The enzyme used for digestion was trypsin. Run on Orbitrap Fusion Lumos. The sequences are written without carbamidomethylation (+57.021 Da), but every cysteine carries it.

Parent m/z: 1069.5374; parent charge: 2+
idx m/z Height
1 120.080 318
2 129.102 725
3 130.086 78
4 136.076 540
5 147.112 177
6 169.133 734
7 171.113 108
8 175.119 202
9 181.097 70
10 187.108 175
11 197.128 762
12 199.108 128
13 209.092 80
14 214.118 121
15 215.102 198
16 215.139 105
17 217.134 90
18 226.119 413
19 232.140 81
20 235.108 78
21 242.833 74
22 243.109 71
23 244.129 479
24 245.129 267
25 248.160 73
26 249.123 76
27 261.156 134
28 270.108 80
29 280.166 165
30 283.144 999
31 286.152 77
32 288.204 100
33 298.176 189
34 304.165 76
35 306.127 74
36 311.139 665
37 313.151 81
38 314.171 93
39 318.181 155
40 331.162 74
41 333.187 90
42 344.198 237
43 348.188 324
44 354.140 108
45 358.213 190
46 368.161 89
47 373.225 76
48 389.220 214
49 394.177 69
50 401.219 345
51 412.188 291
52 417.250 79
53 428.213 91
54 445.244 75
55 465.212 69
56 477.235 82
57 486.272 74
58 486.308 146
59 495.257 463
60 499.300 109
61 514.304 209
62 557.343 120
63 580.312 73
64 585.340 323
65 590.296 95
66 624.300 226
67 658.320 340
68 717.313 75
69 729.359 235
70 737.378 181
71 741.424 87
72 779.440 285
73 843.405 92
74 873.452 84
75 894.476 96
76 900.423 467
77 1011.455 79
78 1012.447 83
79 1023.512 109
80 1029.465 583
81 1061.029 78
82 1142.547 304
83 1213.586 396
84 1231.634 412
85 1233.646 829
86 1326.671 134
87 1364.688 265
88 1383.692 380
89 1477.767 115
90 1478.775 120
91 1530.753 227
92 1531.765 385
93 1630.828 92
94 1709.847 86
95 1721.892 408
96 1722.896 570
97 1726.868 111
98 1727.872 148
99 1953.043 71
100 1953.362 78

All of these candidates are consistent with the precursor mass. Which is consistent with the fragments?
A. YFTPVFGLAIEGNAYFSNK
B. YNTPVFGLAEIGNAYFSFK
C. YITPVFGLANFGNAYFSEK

YFTPVFGLAIEGNAYFSNK, option A.

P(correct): 99%
Fragment annotation:
120.080: imm(F)
129.102: y1-H2O
130.086: y1-NH3
136.076: imm(Y)
147.112: y1
243.109: GNA internal
244.129: y2-NH3
261.156: y2
280.166: TPV-H2O internal
283.144: a2
298.176: TPV internal
304.165: VFG internal
311.139: b2
314.171: AIE internal
318.181: FGL internal
331.162: y3-NH3
344.198: PVF internal
348.188: y3
389.220: FGLA internal
394.177: b3-H2O
401.219: PVFG internal
412.188: b3
417.250: VFGL internal
445.244: FTPV internal
495.257: y4
514.304: PVFGL internal
585.340: PVFGLA internal
590.296: b5-H2O
658.320: y5
729.359: y6
843.405: y7
900.423: y8
1011.455: y9-H2O
1012.447: y9-NH3
1029.465: y9
1061.029: prec-NH3^2
1142.547: y10
1213.586: y11
1326.671: y12
1383.692: y13
1530.753: y14
1531.765: y14+i
1709.847: y16-NH3
1726.868: y16
1727.872: y16+i